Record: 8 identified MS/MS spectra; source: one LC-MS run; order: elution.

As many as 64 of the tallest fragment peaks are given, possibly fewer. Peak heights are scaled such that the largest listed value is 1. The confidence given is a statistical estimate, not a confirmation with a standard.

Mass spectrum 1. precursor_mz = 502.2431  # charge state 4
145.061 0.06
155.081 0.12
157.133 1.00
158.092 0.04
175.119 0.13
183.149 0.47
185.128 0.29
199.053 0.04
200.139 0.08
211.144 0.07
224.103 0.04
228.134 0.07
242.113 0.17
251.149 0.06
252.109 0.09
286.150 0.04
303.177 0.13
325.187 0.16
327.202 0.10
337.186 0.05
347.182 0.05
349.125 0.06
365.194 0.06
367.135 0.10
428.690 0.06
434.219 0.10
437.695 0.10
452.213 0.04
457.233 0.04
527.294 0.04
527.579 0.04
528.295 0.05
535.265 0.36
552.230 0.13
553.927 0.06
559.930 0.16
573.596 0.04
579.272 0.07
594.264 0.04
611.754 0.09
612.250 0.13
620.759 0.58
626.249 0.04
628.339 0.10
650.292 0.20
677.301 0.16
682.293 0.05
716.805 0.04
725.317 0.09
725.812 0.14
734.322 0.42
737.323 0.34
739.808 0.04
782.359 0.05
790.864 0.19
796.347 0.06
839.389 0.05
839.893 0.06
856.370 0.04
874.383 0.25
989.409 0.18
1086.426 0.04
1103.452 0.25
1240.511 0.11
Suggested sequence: ALSGPINIHNDHSDTMGAR
Estimated probability: 0.99
Calculated monoisotopic mass: 2004.9436 Da
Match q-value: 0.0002
Taxon: Acetivibrio thermocellus
Order not fixed by the main ion series: A1-L2, S3-G4, G17-A18
Ions assigned: 145.06 is int(SG); 155.08 is int(GP); 157.13 is a2; 158.09 is y1-NH3; 175.12 is y1; 183.15 is int(PI-CO); 185.13 is b2; 200.14 is int(IN-CO); 211.14 is int(PI); 224.10 is int(SGP-H2O); 228.13 is int(IN); 242.11 is int(SGP); 251.15 is int(IH); 252.11 is int(HN); 286.15 is y3-NH3; 303.18 is y3; 325.19 is int(PIN); 365.19 is int(NIH); 367.14 is int(HND); 428.69 is y8-H2O^2; 434.22 is y4; 437.70 is y8^2; 527.58 is y14^3; 535.27 is y5; 552.23 is y10^2; 559.93 is y15^3; 611.75 is y11-H2O^2; 612.25 is y11-NH3^2; 620.76 is y11^2; 650.29 is y6; 677.30 is y12^2; 725.32 is y13-H2O^2; 725.81 is y13-NH3^2; 734.32 is y13^2; 737.32 is y7; 790.86 is y14^2; 839.39 is y15^2; 839.89 is y15^2 iso1; 856.37 is y8-H2O; 874.38 is y8; 989.41 is y9; 1086.43 is y10-NH3; 1103.45 is y10; 1240.51 is y11

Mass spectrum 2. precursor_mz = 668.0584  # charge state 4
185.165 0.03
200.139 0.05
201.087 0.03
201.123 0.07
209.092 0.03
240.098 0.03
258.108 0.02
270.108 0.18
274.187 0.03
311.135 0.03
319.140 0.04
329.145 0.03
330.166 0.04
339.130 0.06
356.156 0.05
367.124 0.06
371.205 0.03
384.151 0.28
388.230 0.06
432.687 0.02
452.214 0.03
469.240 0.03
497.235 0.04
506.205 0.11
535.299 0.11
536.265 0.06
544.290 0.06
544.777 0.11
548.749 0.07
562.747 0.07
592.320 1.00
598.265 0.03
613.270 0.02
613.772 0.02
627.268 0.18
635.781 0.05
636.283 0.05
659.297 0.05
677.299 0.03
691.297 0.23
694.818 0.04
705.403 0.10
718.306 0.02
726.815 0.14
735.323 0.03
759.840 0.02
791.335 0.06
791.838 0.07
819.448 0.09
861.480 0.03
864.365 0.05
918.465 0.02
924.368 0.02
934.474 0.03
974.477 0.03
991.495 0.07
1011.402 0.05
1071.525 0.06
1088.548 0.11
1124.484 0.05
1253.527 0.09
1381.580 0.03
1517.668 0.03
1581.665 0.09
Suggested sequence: SIEMHHEM(+15.99)IEQAEPGDNIGFNVR
Estimated probability: 0.99
Calculated monoisotopic mass: 2668.2010 Da
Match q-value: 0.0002
Taxon: Methanothermobacter thermautotrophicus
Order not fixed by the main ion series: S1-I2, M4-H5, V22-R23
Ions assigned: 201.09 is int(AE); 201.12 is b2; 240.10 is int(EQ-H2O); 258.11 is int(EQ); 270.11 is int(PGD); 274.19 is y2; 311.14 is int(EQA-H2O); 319.14 is int(GFN); 329.15 is int(EQA); 330.17 is b3; 371.21 is y3-NH3; 384.15 is int(PGDN); 388.23 is y3; 432.69 is b7^2; 497.24 is int(PGDNI); 506.21 is b8^2; 535.30 is y4; 536.27 is y10-NH3^2; 544.78 is y10^2; 562.75 is b9^2; 592.32 is y5; 598.27 is b5; 627.27 is b10^2; 691.30 is b11^2; 705.40 is y6; 718.31 is b12-NH3^2; 726.82 is b12^2; 735.32 is b6; 791.34 is b13^2; 791.84 is b13^2 iso1; 819.45 is y7; 864.37 is b7; 934.47 is y8; 974.48 is y9-NH3; 991.50 is y9; 1011.40 is b8; 1071.53 is y10-NH3; 1088.55 is y10; 1124.48 is b9; 1253.53 is b10; 1381.58 is b11; 1517.67 is b13-CH4SO; 1581.67 is b13

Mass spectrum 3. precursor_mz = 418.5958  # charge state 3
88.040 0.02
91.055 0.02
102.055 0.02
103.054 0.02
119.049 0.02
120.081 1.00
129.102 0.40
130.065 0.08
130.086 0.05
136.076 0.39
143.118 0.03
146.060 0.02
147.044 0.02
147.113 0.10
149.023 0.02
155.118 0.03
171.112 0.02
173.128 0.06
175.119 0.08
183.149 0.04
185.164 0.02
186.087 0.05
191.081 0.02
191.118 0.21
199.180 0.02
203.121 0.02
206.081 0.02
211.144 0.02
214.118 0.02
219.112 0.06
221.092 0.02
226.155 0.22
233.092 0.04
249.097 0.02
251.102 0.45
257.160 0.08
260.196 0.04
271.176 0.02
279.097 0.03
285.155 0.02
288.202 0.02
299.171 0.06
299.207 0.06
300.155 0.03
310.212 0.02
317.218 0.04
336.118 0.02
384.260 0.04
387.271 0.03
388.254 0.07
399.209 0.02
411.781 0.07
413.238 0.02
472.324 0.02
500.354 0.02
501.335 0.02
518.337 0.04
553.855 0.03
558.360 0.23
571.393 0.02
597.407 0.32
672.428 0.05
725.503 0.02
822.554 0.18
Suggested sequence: FAGGVPKPIVLR
Estimated probability: 0.99
Calculated monoisotopic mass: 1252.7656 Da
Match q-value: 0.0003
Taxon: Coprothermobacter proteolyticus
Order not fixed by the main ion series: G3-V5
Ions assigned: 120.08 is Imm-F; 175.12 is y1; 183.15 is int(PI-CO); 186.09 is int(AGG); 191.12 is a2; 211.14 is int(PI); 214.12 is int(GGV); 219.11 is b2; 226.16 is int(PK); 271.18 is y2-NH3; 285.16 is int(AGGV); 288.20 is y2; 299.21 is y5^2; 310.21 is int(PIV); 387.27 is y3; 411.78 is y7^2; 500.35 is y4; 518.34 is y10^2; 553.86 is y11^2; 597.41 is y5; 725.50 is y6; 822.55 is y7

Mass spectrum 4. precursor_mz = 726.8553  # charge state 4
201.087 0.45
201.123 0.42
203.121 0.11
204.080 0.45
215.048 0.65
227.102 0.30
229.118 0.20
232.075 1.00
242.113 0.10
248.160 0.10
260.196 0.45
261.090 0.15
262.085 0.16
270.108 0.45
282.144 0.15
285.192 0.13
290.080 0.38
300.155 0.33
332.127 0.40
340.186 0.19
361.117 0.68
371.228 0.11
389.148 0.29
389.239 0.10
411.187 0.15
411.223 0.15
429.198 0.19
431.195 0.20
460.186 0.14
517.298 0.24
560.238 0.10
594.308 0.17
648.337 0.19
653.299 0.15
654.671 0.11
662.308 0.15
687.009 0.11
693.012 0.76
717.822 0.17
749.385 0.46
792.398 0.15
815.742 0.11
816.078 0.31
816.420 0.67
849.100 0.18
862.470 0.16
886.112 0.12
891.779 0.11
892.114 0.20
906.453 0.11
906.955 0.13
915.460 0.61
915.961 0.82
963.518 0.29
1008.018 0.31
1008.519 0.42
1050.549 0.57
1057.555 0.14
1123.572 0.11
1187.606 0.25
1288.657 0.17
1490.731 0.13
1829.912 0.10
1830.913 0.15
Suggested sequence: AC(+57.02)EVAEMVGKPEIAMTHSTITMGAELK
Estimated probability: 0.99
Calculated monoisotopic mass: 2903.3901 Da
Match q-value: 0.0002
Taxon: Methanothermobacter thermautotrophicus
Order not fixed by the main ion series: A1-C2, A5-M7, G9-K10, P11-I13, A14-M15, G23-A24, L26-K27
Ions assigned: 201.09 is int(AE); 201.12 is int(EV-CO); 204.08 is a2; 227.10 is int(PE); 229.12 is int(EV); 232.08 is b2; 260.20 is y2; 261.09 is int(EM); 262.09 is int(C(+57.02)E-CO); 282.14 is int(EVA-H2O); 285.19 is int(VGK); 290.08 is int(C(+57.02)E); 300.16 is int(EVA); 332.13 is int(AEM); 340.19 is int(PEI); 361.12 is b3; 371.23 is y3-H2O; 389.15 is int(C(+57.02)EV); 389.24 is y3; 411.22 is int(PEIA); 429.20 is int(EVAE); 431.20 is int(VAEM); 460.19 is b4; 517.30 is y5; 594.31 is y11^2; 648.34 is y6; 749.39 is y7; 815.74 is y23^3; 816.08 is y23^3 iso1; 816.42 is y23^3 iso2; 862.47 is y8; 891.78 is y25^3; 892.11 is y25^3 iso1; 906.45 is y17-H2O^2; 906.96 is y17-H2O^2 iso1; 915.46 is y17^2; 915.96 is y17^2 iso1; 963.52 is y9; 1008.02 is y19^2; 1008.52 is y19^2 iso1; 1050.55 is y10; 1057.56 is y20^2; 1187.61 is y11; 1288.66 is y12; 1490.73 is y14; 1829.91 is y17; 1830.91 is y17 iso1

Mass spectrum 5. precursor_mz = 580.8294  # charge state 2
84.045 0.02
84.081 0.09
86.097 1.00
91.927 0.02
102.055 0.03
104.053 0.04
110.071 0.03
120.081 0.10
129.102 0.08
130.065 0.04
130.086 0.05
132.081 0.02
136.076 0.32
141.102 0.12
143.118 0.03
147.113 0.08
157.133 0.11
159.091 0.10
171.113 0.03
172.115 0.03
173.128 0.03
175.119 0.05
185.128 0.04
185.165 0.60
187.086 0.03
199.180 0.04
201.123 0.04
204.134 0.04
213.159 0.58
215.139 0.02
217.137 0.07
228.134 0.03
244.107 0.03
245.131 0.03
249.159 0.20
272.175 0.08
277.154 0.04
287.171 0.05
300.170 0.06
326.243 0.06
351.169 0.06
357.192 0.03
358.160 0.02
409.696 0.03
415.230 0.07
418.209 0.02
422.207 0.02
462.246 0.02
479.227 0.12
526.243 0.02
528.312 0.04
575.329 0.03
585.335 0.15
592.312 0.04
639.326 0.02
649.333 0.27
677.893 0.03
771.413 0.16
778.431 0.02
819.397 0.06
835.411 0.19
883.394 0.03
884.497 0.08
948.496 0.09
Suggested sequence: VIIWGLGAM(+15.99)GK
Estimated probability: 0.99
Calculated monoisotopic mass: 1159.6424 Da
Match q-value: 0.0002
Taxon: Tepidimicrobium xylanilyticum
Order not fixed by the main ion series: V1-I2
Ions assigned: 84.08 is Imm-K-NH3; 86.10 is Imm-L/I; 104.05 is Imm-M; 129.10 is y1-H2O; 130.09 is y1-NH3; 143.12 is int(GL-CO); 147.11 is y1; 159.09 is Imm-W; 171.11 is int(GL); 185.17 is a2; 204.13 is y2; 213.16 is b2; 228.13 is int(GLG); 244.11 is int(WG); 272.18 is int(IW-CO); 287.17 is y3-CH4SO; 300.17 is int(IW); 326.24 is b3; 351.17 is y3; 357.19 is int(IWG); 409.70 is y8-NH3^2; 415.23 is y5-CH4SO; 418.21 is y8^2; 422.21 is y4; 479.23 is y5; 528.31 is y6-CH4SO; 585.34 is y7-CH4SO; 592.31 is y6; 649.33 is y7; 771.41 is y8-CH4SO; 835.41 is y8; 884.50 is y9-CH4SO; 948.50 is y9

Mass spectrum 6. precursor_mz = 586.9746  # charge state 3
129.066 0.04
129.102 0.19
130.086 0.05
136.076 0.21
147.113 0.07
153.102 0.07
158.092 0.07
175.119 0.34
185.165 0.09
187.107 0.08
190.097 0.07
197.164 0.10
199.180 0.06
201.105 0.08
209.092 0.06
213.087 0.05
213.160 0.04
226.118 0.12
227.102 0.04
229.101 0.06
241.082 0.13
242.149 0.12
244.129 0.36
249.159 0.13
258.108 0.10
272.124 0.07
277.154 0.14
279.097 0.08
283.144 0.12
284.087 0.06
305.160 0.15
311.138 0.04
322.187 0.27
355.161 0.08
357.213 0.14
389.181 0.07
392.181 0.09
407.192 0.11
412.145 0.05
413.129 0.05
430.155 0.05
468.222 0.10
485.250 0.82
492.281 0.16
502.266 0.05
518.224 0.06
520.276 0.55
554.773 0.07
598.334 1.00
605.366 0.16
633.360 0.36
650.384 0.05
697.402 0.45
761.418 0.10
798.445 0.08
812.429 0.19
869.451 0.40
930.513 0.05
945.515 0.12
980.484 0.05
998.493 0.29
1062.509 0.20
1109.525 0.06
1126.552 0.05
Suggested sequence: KDYIIQEGDVLYFR
Estimated probability: 0.99
Calculated monoisotopic mass: 1757.8988 Da
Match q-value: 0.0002
Taxon: Coprothermobacter proteolyticus
Order not fixed by the main ion series: K1-D2
Ions assigned: 136.08 is Imm-Y; 158.09 is y1-NH3; 175.12 is y1; 185.17 is int(VL-CO); 213.16 is int(VL); 226.12 is b2-H2O; 227.10 is b2-NH3; 242.15 is int(IQ); 244.13 is b2; 249.16 is int(YI-CO); 258.11 is int(QE); 272.12 is int(GDV); 277.15 is int(YI); 279.10 is int(DY); 283.14 is int(YF-CO); 305.16 is y2-NH3; 311.14 is int(YF); 322.19 is y2; 389.18 is b3-H2O; 392.18 is int(DYI); 407.19 is b3; 430.16 is int(QEGD); 468.22 is y3-NH3; 485.25 is y3; 492.28 is a4; 502.27 is b4-H2O; 520.28 is b4; 554.77 is y9-H2O^2; 598.33 is y4; 605.37 is a5; 633.36 is b5; 697.40 is y5; 761.42 is b6; 812.43 is y6; 869.45 is y7; 980.48 is y8-H2O; 998.49 is y8; 1062.51 is b9; 1109.53 is y9-NH3; 1126.55 is y9

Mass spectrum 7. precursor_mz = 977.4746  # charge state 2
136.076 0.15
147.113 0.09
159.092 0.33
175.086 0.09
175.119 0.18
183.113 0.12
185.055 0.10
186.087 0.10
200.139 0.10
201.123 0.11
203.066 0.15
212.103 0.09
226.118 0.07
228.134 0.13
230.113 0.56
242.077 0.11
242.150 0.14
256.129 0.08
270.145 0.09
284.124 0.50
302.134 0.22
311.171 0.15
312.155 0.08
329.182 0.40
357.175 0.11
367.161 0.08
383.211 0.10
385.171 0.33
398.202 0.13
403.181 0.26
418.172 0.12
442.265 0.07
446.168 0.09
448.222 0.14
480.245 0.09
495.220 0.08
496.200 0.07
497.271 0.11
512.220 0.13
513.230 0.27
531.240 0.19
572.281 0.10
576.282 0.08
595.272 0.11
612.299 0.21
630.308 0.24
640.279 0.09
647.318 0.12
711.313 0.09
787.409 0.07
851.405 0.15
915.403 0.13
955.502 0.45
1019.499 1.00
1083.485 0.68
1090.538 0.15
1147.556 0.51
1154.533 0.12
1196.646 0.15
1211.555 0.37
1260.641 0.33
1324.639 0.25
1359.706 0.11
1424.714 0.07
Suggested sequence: DSVTQVLGAPAGFAQM(+15.99)M(+15.99)AK
Estimated probability: 0.99
Calculated monoisotopic mass: 1952.9336 Da
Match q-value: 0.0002
Taxon: Methanothermobacter thermautotrophicus
Order not fixed by the main ion series: D1-S2, P10-A11, G12-F13, M16-A18
Ions assigned: 147.11 is y1; 185.06 is b2-H2O; 200.14 is y2-H2O; 201.12 is y2-NH3; 203.07 is b2; 226.12 is int(GAP); 242.15 is int(LGA); 284.12 is b3-H2O; 302.13 is b3; 311.17 is int(VTQ-H2O); 329.18 is int(VTQ); 385.17 is b4-H2O; 403.18 is b4; 442.27 is int(TQVL); 448.22 is y4-CH4SO; 512.22 is y4; 513.23 is b5-H2O; 531.24 is b5; 572.28 is int(PAGFAQ); 576.28 is y5-CH4SO; 612.30 is b6-H2O; 630.31 is b6; 640.28 is y5; 647.32 is y6-CH4SO; 711.31 is y6; 851.41 is y8-CH4SO; 915.40 is y8; 1019.50 is y10-CH4SO; 1083.49 is y10; 1090.54 is y11-CH4SO; 1147.56 is y12-CH4SO; 1154.53 is y11; 1211.56 is y12; 1260.64 is y13-CH4SO; 1324.64 is y13; 1359.71 is y14-CH4SO; 1424.71 is b15-H2O

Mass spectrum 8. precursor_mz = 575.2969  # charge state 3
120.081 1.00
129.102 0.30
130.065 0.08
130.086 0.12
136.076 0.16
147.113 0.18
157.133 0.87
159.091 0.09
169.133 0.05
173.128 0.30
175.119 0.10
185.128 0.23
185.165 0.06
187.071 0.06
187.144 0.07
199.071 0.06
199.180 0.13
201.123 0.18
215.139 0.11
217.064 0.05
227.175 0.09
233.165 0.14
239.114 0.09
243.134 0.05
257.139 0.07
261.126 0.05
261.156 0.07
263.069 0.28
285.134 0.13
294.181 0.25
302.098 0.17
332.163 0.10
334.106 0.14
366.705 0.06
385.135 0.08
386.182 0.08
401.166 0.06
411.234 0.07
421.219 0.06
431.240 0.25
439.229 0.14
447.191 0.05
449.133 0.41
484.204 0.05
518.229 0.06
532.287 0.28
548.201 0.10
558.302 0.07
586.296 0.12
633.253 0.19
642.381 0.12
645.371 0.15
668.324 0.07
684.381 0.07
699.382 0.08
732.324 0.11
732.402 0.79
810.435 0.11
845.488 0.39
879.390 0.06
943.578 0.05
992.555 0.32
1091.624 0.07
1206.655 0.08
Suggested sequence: AIM(+15.99)DADVFISLTHFK
Estimated probability: 0.99
Calculated monoisotopic mass: 1722.8651 Da
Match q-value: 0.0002
Taxon: Acetivibrio thermocellus
Order not fixed by the main ion series: A1-I2
Ions assigned: 120.08 is Imm-F; 129.10 is y1-H2O; 130.09 is y1-NH3; 147.11 is y1; 157.13 is a2; 173.13 is int(IS-CO); 185.13 is b2; 187.07 is int(DA); 187.14 is int(LT-CO); 201.12 is int(IS); 215.14 is int(LT); 239.11 is int(TH); 257.14 is int(HF-CO); 261.13 is int(IM(+15.99)); 263.07 is int(M(+15.99)D); 285.13 is int(HF); 294.18 is y2; 302.10 is int(DAD); 332.16 is b3; 334.11 is int(M(+15.99)DA); 366.71 is y6^2; 386.18 is int(THF); 401.17 is int(DADV); 431.24 is y3; 439.23 is int(SLTH); 447.19 is b4; 449.13 is int(M(+15.99)DAD); 518.23 is b5; 532.29 is y4; 633.25 is b6; 645.37 is y5; 668.32 is b7-CH4SO; 732.32 is b7; 732.40 is y6; 845.49 is y7; 879.39 is b8; 992.56 is y8; 1091.62 is y9; 1206.66 is y10

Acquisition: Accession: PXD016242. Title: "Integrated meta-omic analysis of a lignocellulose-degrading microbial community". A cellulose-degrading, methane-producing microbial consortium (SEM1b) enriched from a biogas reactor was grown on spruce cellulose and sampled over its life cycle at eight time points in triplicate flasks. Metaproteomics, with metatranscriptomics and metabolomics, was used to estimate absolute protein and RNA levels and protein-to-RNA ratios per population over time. Sample details: organism: SEM1b microbial consortium (Ruminiclostridium thermocellum, Coprothermobacter proteolyticus, Methanothermobacter thermautotrophicus and others); material: cells from culture; medium: spruce cellulose medium; time: 13 h. Peptides were generated by digestion with trypsin. Spectra were recorded on Q Exactive using HCD fragmentation.